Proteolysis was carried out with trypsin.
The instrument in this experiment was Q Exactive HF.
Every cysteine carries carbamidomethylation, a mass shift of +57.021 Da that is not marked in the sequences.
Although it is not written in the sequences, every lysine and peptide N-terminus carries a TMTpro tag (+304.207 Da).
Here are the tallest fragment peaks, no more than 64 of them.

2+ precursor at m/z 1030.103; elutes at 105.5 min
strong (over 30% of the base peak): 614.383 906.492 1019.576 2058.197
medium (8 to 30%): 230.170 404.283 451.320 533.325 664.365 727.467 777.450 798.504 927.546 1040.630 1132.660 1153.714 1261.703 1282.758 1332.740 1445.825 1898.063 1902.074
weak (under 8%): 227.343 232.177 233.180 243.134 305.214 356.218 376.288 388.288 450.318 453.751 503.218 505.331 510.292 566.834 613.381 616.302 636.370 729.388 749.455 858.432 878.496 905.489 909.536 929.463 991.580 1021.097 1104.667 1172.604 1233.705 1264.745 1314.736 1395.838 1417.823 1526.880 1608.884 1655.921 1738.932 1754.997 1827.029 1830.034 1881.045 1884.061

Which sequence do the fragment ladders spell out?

The precursor at m/z 1030.103, charge 2+, has a neutral mass of 2058.191 Da.

Here is the y series, read from the C-terminus and starting from water plus a proton (19.018):
y1 451.320: +432.302 = K(+304.21)
y2 614.383: +163.063 = Y
y3 727.467: +113.084 = L/I
y4 798.504: +71.037 = A
y5 927.546: +129.042 = E
y6 1040.630: +113.084 = L/I
y7 1153.714: +113.084 = L/I
y8 1282.758: +129.044 = E
y9 1395.838: +113.080 = L/I
y10 1526.880: +131.042 = M
y11 1655.921: +129.041 = E
Intact peptide (MH+) less the final y ion: 403.28 = V with the terminal +304.21

b ions, from the N-terminus, starting at a proton (1.007):
b1 404.283: +403.276 = V with the terminal +304.21
b2 533.325: +129.042 = E
b3 664.365: +131.040 = M
b4 777.450: +113.085 = L/I
b5 906.492: +129.042 = E
b6 1019.576: +113.084 = L/I
b7 1132.660: +113.084 = L/I
b8 1261.703: +129.043 = E
b9 1332.740: +71.037 = A
b10 1445.825: +113.085 = L/I
b11 1608.884: +163.059 = Y
What is left from the last b ion to MH+ less water: 432.30 = K(+304.21)

Match: VEMLEIIEAIYK, calculated mass 2058.193 Da. Note that the steps do not separate L from I.

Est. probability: 0.99
Identified fragments:
- 906.492: b5
- 1019.576: b6
- 614.383: y2
- 1332.740: b9
- 1261.703: b8
- 1132.660: b7
- 451.320: y1
- 777.450: b4
- 798.504: y4
- 664.365: b3
- 927.546: y5
- 404.283: b1
- 533.325: b2
- 1040.630: y6
- 727.467: y3
- 1445.825: b10
- 1153.714: y7
- 1282.758: y8
- 305.214: tag ion
- 1655.921: y11
- 376.288: a1
- 1395.838: y9
- 1526.880: y10
- 878.496: a5
- 749.455: a4
- 1021.097: p-H2O++
- 991.580: a6
- 636.370: a3
- 1608.884: b11
- 909.536: y5-H2O
- 1104.667: a7
- 503.218: internal EMLE
- 505.331: a2
- 1417.823: a10
- 243.134: internal LE
- 356.218: internal LEI
- 1264.745: y8-H2O
- 1314.736: b9-H2O
- 1233.705: a8